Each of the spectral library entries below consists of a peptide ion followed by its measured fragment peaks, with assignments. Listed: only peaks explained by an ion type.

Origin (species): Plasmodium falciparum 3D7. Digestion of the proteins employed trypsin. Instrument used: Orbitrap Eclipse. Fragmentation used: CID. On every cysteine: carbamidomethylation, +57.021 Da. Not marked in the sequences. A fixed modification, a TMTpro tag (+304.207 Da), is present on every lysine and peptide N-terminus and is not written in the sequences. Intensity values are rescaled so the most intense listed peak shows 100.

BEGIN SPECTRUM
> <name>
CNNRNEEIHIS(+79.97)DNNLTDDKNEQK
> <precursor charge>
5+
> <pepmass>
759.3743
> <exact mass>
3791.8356
m/z (Th)	Height	Annotation
451.321	48	y1+
491.240	20	b9+++
562.354	10	y2-NH3+
579.381	28	y2+
611.285	70	b7++
622.944	12	b12+++
627.888	42	y5++
660.965	13	b13+++
667.827	52	b8++
685.401	28	y6++
698.975	22	b14+++
792.902	11	b10++
793.439	100	y8++
822.467	17	y4+
849.982	34	y9++
858.103	16	y16+++
907.003	22	y10++
964.022	25	y11++
1056.046	14	y13-H3PO4++
END SPECTRUM
Chance of being right: 98%

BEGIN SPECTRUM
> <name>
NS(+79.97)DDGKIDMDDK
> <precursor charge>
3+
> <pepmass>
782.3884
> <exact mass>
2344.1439
m/z (Th)	Height	Annotation
305.215	6	cleaved tag
451.320	58	y1+
488.279	13	b2-H3PO4+
566.347	43	y2+
603.306	15	b3-H3PO4+
604.332	8	b6-H3PO4++
653.321	9	b6++
660.875	7	b7-H3PO4++
681.373	7	y3+
701.282	14	b3+
709.865	8	b7++
718.331	30	b4-H3PO4+
718.388	32	b8-H3PO4++
765.428	100	y8++
767.376	37	b8++
812.414	51	y4+
816.309	34	b4+
822.942	41	y9++
841.420	23	b10-H3PO4++
880.454	19	y10++
890.410	24	b10++
898.934	39	b11-H3PO4++
914.964	9	y11-H3PO4++
927.440	20	y5+
947.922	19	b11++
1040.523	10	y6+
END SPECTRUM
Chance of being right: 99%

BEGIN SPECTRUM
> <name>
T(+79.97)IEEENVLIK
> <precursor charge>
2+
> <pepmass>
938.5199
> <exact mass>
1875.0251
m/z (Th)	Height	Annotation
451.321	100	y1+
501.336	17	b2-H3PO4+
564.405	41	y2+
630.379	14	b3-H3PO4+
677.489	43	y3+
759.421	12	b4-H3PO4+
776.557	15	y4+
857.396	7	b4+
986.433	7	b5+
1001.626	6	y6-H2O+
1002.508	13	b6-H3PO4+
1019.643	16	y6+
1100.482	6	b6+
1101.575	39	b7-H3PO4+
1130.674	6	y7-H2O+
1148.685	20	y7+
1199.552	16	b7+
1214.659	46	b8-H3PO4+
1277.728	30	y8+
1312.637	14	b8+
1327.743	41	b9-H3PO4+
1390.811	31	y9+
1425.720	27	b9+
END SPECTRUM
Chance of being right: 99%

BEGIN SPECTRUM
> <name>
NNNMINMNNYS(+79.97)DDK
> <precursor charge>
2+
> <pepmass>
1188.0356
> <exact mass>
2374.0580
m/z (Th)	Height	Annotation
451.321	85	y1+
566.349	55	y2+
647.344	21	b3+
681.374	19	y3+
750.395	28	y4-H3PO4+
778.387	56	b4+
891.469	100	b5+
913.460	36	y5-H3PO4+
1005.511	43	b6+
1027.501	18	y6-H3PO4+
1250.594	32	b8+
1272.589	30	y8-H3PO4+
1364.639	27	b9+
1386.628	76	y9-H3PO4+
1484.606	24	y9+
1499.713	19	y10-H3PO4+
1527.700	24	b10+
1596.713	20	b11-H3PO4+
1711.748	28	b12-H3PO4+
1809.742	33	b12+
1826.777	35	b13-H3PO4+
1924.752	23	b13+
END SPECTRUM
Chance of being right: 99%